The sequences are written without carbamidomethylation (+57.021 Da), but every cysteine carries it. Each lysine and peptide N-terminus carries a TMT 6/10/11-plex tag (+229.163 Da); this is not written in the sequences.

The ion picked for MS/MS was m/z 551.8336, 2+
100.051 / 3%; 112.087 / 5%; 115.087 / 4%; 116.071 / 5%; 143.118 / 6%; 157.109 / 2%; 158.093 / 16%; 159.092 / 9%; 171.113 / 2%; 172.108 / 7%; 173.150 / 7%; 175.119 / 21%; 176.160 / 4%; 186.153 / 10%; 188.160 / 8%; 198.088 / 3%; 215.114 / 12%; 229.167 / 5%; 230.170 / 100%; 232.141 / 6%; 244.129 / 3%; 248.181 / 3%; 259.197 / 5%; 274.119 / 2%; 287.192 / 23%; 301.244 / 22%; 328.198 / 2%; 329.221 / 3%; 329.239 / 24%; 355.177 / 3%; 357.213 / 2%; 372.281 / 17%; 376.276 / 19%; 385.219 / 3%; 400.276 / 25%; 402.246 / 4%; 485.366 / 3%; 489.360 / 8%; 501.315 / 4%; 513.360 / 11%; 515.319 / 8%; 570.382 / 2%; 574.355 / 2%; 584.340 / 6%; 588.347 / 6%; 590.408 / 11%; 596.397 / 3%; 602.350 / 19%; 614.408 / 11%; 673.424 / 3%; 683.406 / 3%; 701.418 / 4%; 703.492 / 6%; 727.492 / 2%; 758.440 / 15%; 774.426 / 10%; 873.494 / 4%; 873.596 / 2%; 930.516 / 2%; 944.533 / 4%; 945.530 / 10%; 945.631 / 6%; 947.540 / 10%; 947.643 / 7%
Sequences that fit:
#1 VWSVGIGR | firm
Chemical formula: C48[13C]4H84N13[15N]O12; Precursor mass error: +2.6 ppm; Intensity explained: 54%; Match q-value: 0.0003; Protein: Receptor of activated protein kinase C (EHUX00137_LOCUS44267, R1BX73); Protein's organism: Emiliania huxleyi; Order not fixed by the main ion series: none
Peak annotations: 175.119 y(1), 232.141 y(2), 402.246 y(4), 501.315 y(5), 588.347 y(6), 774.426 y(7), 329.239 b(1), 515.319 b(2), 602.350 b(3), 701.418 b(4), 758.440 b(5), 157.109 y(1)-18, 158.093 y(1)-17, 215.114 y(2)-17, 328.198 y(3)-17, 385.219 y(4)-17, 584.340 b(3)-18, 683.406 b(4)-18, 301.244 a(1), 574.355 a(3), 673.424 a(4), 244.129 int(SVG), 357.213 int(SVGI), 112.087 immonium R-17, 159.092 immonium W, 230.170 intact tag

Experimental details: Sample species: Emiliania huxleyi. Quantitative TMT proteomics of whole-cell Emiliania huxleyi proteome over a 24 hour light/dark cycle, and comparing calcifying C-cells with non-calcifying N-cells. The design samples time points across the diel cycle. The protease here was trypsin. The instrument in this experiment was Q Exactive HF; ions were fragmented by HCD.